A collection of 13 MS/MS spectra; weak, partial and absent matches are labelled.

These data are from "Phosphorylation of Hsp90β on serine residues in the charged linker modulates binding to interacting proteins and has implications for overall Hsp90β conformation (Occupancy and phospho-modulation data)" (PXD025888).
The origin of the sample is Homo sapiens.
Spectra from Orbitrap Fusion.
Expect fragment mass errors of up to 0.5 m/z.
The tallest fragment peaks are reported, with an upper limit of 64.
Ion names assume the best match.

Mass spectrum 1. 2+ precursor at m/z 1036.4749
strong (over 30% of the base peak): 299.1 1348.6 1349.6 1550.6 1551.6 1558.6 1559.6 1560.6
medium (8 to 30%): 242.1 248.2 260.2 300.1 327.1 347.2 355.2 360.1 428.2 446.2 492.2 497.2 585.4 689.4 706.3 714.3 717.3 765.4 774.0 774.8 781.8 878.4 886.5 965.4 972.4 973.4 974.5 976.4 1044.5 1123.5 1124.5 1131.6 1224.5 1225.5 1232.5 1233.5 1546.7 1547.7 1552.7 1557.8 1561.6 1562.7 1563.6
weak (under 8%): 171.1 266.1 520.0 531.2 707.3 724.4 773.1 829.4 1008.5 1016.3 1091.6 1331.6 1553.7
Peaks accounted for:
  531.2 y4
  717.3 y6 +GE
  976.4 y9 +TSA
  1123.5 y10 +F
  1348.6 y12 +PQ
  1562.7 y14 +DV
  781.8 y14^2
  266.1 b2 +EK(+8.01)
  724.4 b6
  1331.6 y12-NH3
  248.2 b2-H2O
  492.2 b4-H2O
  706.3 b6-H2O
  1124.5 y10 13C
  1349.6 y12 13C
  1563.6 y14 13C
Match: EK(+8.01)EDDVPQFTSAGENFDK(+8.01)
ID confidence: very strong

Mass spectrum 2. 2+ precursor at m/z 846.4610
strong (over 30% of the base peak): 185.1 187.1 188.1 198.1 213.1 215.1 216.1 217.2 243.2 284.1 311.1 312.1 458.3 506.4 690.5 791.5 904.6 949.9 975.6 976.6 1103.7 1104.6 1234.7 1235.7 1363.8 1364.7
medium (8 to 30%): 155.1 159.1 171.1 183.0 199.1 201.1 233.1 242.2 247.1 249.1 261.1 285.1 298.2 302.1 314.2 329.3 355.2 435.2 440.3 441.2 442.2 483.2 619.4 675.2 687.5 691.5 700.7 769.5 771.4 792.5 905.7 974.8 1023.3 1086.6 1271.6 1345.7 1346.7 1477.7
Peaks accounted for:
  185.1 y1 +R(+10.01)
  298.2 y2 +L
  435.2 y3 +H
  506.4 y4 +A
  619.4 y5 +L
  690.5 y6 +A
  791.5 y7 +T
  904.6 y8 +I
  975.6 y9 +A
  1103.7 y10 +Q
  1234.7 y11 +M
  1363.8 y12 +E
  216.1 b2 +NT
  329.3 b3 +I
  458.3 b4 +E
  1086.6 y10-NH3
  1345.7 y12-H2O
  198.1 b2-H2O
  311.1 b3-H2O
  440.3 b4-H2O
  441.2 b4-NH3
  771.4 b7-NH3
  691.5 y6 13C
  792.5 y7 13C
  905.7 y8 13C
  976.6 y9 13C
  1104.6 y10 13C
  1235.7 y11 13C
  1364.7 y12 13C
Match: NTIEMQAITALAHLR(+10.01)
ID confidence: very strong

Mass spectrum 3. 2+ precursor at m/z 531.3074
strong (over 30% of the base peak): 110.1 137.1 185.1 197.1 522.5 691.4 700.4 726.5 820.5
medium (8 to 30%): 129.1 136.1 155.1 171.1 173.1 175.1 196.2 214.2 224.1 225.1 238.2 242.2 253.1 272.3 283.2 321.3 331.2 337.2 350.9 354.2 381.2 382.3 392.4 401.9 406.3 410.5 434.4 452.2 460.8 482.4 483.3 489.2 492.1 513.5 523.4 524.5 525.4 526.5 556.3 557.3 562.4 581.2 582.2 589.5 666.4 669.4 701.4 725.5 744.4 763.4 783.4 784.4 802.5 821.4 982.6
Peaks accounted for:
  185.1 y1 +R(+10.01)
  321.3 y2 +K(+8.01)
  434.4 y3 +I
  562.4 y4 +Q
  691.4 y5 +E
  820.5 y6 +E
  242.2 b2 +QI
  802.5 y6-H2O
  224.1 b2-H2O
  354.2 b3-NH3
  214.2 a2
  522.5 parent-H2O^2
  821.4 y6 13C
Match: QIEEQIK(+8.01)R(+10.01)
ID confidence: very strong

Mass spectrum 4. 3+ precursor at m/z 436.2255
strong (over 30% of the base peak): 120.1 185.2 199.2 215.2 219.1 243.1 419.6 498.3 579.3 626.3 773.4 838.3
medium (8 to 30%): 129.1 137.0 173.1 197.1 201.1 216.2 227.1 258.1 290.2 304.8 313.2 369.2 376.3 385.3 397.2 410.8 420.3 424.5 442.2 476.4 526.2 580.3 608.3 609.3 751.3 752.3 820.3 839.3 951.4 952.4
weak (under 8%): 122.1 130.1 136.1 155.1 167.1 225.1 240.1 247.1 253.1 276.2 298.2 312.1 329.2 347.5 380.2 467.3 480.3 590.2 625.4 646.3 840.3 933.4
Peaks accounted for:
  185.2 y1 +R(+10.01)
  313.2 y2 +Q
  442.2 y3 +E
  579.3 y4 +H
  290.2 y4^2
  751.3 y6 +GD
  376.3 y6^2
  838.3 y7 +S
  419.6 y7^2
  951.4 y8 +L
  476.4 y8^2
  243.1 b2 +LE
  167.1 y1-H2O
  820.3 y7-H2O
  410.8 y7-H2O^2
  933.4 y8-H2O
  467.3 y8-H2O^2
  225.1 b2-H2O
  298.2 b6-H2O^2
  215.2 a2
  580.3 y4 13C
  752.3 y6 13C
  839.3 y7 13C
  952.4 y8 13C
Match: LEILSGDHEQR(+10.01)
ID confidence: very strong

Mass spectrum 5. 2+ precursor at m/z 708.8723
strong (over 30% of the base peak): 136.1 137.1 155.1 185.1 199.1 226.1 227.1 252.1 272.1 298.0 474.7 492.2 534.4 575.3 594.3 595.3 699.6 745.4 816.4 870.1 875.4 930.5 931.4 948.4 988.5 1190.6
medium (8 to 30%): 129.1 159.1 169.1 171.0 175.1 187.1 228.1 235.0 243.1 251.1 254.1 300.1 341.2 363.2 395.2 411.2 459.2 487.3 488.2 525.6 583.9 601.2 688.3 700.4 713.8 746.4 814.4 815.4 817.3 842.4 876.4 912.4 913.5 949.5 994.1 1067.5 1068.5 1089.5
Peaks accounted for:
  155.1 y1 +K(+8.01)
  254.1 y2 +V
  341.2 y3 +S
  575.3 y5 +SF
  688.3 y6 +I
  745.4 y7 +G
  816.4 y8 +A
  930.5 y9 +N
  1067.5 y10 +H
  534.4 y10^2
  583.9 y11^2 +V
  251.1 b2 +YS
  487.3 b4 +VH
  601.2 b5 +N
  842.4 b8 +AGI
  137.1 y1-H2O
  913.5 y9-NH3
  912.4 b9-NH3
  459.2 a4
  814.4 a8
  699.6 parent-H2O^2
  931.4 y9 13C
  1068.5 y10 13C
Match: YSVHNAGISFSVK(+8.01)
ID confidence: very strong

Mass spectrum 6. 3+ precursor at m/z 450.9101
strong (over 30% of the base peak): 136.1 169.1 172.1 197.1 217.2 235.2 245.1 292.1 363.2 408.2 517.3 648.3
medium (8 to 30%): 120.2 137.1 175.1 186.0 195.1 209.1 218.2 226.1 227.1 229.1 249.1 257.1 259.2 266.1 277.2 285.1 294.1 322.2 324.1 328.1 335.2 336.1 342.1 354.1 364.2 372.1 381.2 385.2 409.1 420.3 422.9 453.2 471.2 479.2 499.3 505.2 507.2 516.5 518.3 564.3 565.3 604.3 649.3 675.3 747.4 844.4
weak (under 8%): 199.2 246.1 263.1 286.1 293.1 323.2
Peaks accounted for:
  226.1 y2 +AK(+8.01)
  363.2 y3 +H
  420.3 y4 +G
  517.3 y5 +P
  259.2 y5^2
  648.3 y6 +M
  747.4 y7 +V
  844.4 y8 +P
  422.9 y8^2
  245.1 b2 +ML
  408.2 b3 +Y
  507.2 b4 +V
  604.3 b5 +P
  209.1 y2-NH3
  499.3 y5-H2O
  217.2 a2
  479.2 a4
  136.1 imm(Y)
  364.2 y3 13C
  409.1 b3 13C
  518.3 y5 13C
  649.3 y6 13C
Match: MLYVPVMPGHAK(+8.01)
ID confidence: very strong

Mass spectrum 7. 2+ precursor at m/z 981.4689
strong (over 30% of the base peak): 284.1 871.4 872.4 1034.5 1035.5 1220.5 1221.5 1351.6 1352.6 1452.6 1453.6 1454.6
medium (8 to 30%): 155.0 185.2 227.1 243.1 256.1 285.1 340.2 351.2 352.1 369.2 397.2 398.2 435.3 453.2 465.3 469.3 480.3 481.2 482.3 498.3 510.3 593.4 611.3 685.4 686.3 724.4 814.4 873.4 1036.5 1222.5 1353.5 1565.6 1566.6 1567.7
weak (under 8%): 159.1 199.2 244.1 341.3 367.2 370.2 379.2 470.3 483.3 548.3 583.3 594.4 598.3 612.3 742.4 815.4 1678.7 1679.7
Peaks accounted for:
  185.2 y1 +R(+10.01)
  398.2 y3 +NV
  469.3 y4 +A
  598.3 y5 +E
  685.4 y6 +S
  814.4 y7 +E
  871.4 y8 +G
  1220.5 y10 +W(+15.99)F
  1351.6 y11 +M
  1452.6 y12 +T
  1565.6 y13 +L
  155.0 b2 +GP
  397.2 b4 +EL
  510.3 b5 +L
  611.3 b6 +T
  742.4 b7 +M
  1678.7 b15
  379.2 b4-H2O
  593.4 b6-H2O
  724.4 b7-H2O
  256.1 a3
  369.2 a4
  482.3 a5
  583.3 a6
  284.1 y2 or b3
  470.3 y4 13C
  612.3 b6 13C
  686.3 y6 13C
  815.4 y7 13C
  872.4 y8 13C
  1221.5 y10 13C
  1352.6 y11 13C
  1453.6 y12 13C
  1566.6 y13 13C
  1679.7 b15 13C
Match: GPELLTMW(+15.99)FGESEANVR(+10.01)
ID confidence: very strong

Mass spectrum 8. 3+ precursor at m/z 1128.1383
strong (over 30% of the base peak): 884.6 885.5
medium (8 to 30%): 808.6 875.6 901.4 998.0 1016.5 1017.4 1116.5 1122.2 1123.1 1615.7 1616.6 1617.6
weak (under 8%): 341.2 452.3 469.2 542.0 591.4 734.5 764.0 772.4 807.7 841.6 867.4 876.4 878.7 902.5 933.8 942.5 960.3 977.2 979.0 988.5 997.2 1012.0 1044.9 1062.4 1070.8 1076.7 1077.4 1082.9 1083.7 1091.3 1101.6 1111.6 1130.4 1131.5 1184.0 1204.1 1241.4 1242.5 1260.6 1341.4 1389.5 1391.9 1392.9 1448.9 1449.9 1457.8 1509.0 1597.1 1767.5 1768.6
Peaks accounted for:
  341.2 y3 +GEK(+8.01)
  469.2 y4 +Q
  772.4 y7 +SSE
  901.4 y8 +E
  1016.5 y9 +D
  1260.6 y11 +ED
  1389.5 y12 +E
  884.6 y16^2
  1242.5 b10
  1615.7 b13 +EED
  808.6 b13^2
  1184.0 b20^2
  1241.4 b21^2 +D
  1457.8 b25^2
  875.6 y16-H2O^2
  960.3 b8-NH3
  988.5 b17-H2O^2
  1122.2 parent-H2O^3
  902.5 y8 13C
  1616.6 b13 13C
Match: K(+8.01)DDSEEEK(+8.01)EK(+8.01)EEDPGSHEEDDESSEQGEK(+8.01)
ID confidence: very strong

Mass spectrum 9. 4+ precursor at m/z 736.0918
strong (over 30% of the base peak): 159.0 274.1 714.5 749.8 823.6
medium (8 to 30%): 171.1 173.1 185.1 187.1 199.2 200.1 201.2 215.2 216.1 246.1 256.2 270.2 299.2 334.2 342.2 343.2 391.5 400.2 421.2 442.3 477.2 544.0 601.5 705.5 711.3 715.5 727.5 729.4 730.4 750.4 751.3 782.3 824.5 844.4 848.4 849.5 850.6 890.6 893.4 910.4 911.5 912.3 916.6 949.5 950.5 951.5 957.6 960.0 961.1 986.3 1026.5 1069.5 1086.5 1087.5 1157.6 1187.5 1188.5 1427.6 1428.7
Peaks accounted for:
  256.2 y2 +TK(+8.01)
  343.2 y3 +S
  442.3 y4 +V
  729.4 y7 +GTE
  949.5 y9 +GY
  1086.5 y10 +H
  544.0 y10^2
  601.5 y11^2 +D
  1427.6 y13 +PE
  714.5 y13^2
  749.8 y14^2 +A
  823.6 y15^2 +F
  916.6 y16^2 +W
  960.0 y17^2 +S
  711.3 b6
  782.3 b7 +A
  910.4 b8 +Q
  1069.5 y10-NH3
  705.5 y13-H2O^2
  477.2 b4-H2O
  893.4 b8-NH3
  159.0 imm(W)
  911.5 b8 13C
  1087.5 y10 13C
  1428.7 y13 13C
Match: NDK(+8.01)ESEAQISWFAPEDHGYGTEVSTK(+8.01)
ID confidence: very strong

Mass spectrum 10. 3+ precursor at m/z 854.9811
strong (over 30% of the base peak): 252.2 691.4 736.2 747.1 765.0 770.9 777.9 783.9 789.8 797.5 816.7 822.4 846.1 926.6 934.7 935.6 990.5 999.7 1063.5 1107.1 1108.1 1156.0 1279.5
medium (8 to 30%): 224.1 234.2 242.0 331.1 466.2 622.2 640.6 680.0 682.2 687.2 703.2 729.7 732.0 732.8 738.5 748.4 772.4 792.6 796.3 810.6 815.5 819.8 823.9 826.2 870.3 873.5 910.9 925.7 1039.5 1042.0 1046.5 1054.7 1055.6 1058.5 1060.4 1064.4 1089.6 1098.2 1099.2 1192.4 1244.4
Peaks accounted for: -
Match: unknown

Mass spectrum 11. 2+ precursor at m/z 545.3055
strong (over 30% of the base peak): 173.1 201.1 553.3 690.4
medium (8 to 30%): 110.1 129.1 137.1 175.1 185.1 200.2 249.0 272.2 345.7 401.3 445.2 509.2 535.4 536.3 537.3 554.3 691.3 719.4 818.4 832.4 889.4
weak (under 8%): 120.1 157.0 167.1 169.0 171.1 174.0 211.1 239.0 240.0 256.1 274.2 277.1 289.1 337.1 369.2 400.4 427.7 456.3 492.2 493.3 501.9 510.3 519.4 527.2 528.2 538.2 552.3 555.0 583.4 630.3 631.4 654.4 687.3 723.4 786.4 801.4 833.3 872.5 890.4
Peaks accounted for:
  185.1 y1 +R(+10.01)
  369.2 y3 +AL
  456.3 y4 +S
  553.3 y5 +P
  277.1 y5^2
  690.4 y6 +H
  345.7 y6^2
  818.4 y7 +Q
  889.4 y8 +A
  445.2 y8^2
  501.9 y9^2 +L
  201.1 b2 +SL
  272.2 b3 +A
  167.1 y1-H2O
  801.4 y7-NH3
  872.5 y8-NH3
  173.1 a2
  509.2 a5
  536.3 parent-H2O^2
  110.1 imm(H)
  554.3 y5 13C
  691.3 y6 13C
  890.4 y8 13C
Match: SLAQHPSALR(+10.01)
ID confidence: very strong

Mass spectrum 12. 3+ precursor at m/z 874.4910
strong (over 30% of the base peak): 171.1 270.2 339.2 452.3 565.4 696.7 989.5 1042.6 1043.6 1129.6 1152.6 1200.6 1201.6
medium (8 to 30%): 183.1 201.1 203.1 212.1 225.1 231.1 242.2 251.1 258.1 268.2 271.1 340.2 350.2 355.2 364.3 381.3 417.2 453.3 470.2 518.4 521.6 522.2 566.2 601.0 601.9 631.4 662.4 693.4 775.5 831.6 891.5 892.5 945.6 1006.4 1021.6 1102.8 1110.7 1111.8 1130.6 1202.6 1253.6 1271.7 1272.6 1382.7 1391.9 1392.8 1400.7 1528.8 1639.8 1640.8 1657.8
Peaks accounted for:
  268.2 y2 +LK(+8.01)
  381.3 y3 +I
  518.4 y4 +H
  631.4 y5 +I
  831.6 y7 +AE
  945.6 y8 +N
  1042.6 y9 +P
  1129.6 y10 +S
  565.4 y10^2
  1200.6 y11 +A
  601.0 y11^2
  1271.7 y12 +A
  1528.8 y14 +EQ
  1006.4 y18^2
  171.1 b2 +AV
  270.2 b3 +V
  201.1 b4^2 +M
  251.1 y2-NH3
  364.3 y3-NH3
  1382.7 y13-NH3
  242.2 a3
  1043.6 y9 13C
  1130.6 y10 13C
  1201.6 y11 13C
  1272.6 y12 13C
Match: AVVMPLQLIQEQAASPNAEIHILK(+8.01)
ID confidence: very strong

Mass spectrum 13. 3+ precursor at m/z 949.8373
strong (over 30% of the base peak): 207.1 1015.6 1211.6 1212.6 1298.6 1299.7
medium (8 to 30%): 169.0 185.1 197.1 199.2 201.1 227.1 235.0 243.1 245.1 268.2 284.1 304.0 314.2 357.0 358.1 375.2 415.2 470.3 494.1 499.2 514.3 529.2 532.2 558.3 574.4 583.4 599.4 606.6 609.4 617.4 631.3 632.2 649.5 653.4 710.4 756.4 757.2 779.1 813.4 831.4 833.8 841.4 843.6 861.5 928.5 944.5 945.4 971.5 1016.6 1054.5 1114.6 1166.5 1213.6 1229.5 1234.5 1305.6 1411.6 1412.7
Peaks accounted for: -
Match: unidentified